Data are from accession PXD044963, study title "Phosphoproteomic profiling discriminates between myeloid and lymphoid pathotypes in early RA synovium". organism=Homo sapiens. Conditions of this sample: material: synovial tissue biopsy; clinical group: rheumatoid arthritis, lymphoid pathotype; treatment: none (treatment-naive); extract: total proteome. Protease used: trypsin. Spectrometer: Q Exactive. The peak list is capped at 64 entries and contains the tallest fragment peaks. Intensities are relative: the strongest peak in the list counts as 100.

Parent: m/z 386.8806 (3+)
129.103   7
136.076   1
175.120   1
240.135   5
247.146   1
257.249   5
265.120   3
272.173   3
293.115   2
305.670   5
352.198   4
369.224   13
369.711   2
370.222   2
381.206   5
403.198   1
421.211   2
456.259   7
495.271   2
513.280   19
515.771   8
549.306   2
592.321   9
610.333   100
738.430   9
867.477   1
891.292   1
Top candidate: KYEKPGSPPR [0.99]
PTMs: none
Precursor mass error: +0.6 ppm
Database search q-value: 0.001
Protein's organism: Homo sapiens
Measured neutral mass: 1157.620 Da
Cleavage: one end was not made by the enzyme
Ion assignments: 175.120 [y1], 272.173 [y2], 369.224 [y3], 456.259 [y4], 513.280 [y5], 610.333 [y6], 305.670 [y6++], 738.430 [y7], 867.477 [y8], 515.771 [y9++], 421.211 [b3], 549.306 [b4], 352.198 [b6++], 495.271 [y5-H2O], 592.321 [y6-H2O], 403.198 [b3-H2O], 381.206 [precursor-NH3+++], 265.120 [internal YE-CO], 293.115 [internal YE], 136.076 [imm. Y]